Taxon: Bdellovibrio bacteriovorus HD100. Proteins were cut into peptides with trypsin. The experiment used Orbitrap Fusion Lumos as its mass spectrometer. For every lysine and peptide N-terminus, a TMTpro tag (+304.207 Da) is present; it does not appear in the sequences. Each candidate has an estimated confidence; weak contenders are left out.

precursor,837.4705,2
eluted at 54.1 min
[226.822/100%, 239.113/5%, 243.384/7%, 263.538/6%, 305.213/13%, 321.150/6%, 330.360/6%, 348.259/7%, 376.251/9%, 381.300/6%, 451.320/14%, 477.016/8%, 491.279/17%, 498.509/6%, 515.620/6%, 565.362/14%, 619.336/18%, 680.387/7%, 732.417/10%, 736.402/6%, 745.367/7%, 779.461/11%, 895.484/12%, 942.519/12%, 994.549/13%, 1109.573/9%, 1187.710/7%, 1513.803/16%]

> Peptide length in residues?
It has 9 residues.

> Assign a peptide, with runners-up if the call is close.
ADQIYVDNK (prob. 99%)

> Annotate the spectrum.
305.213 = whole tag, 348.259 = a1, 376.251 = b1, 451.320 = y1, 491.279 = b2, 565.362 = y2, 619.336 = b3, 680.387 = y3, 732.417 = b4, 779.461 = y4, 895.484 = b5, 942.519 = y5, 994.549 = b6, 1109.573 = b7

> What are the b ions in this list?
b1, b2, b3, b4, b5, b6 and b7.

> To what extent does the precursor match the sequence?
theoretical_mz=837.4713; error=-1.0 ppm.

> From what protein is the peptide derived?
Putative Mg chelatase (Bd2797, Q6MJI0), residues 243 to 251.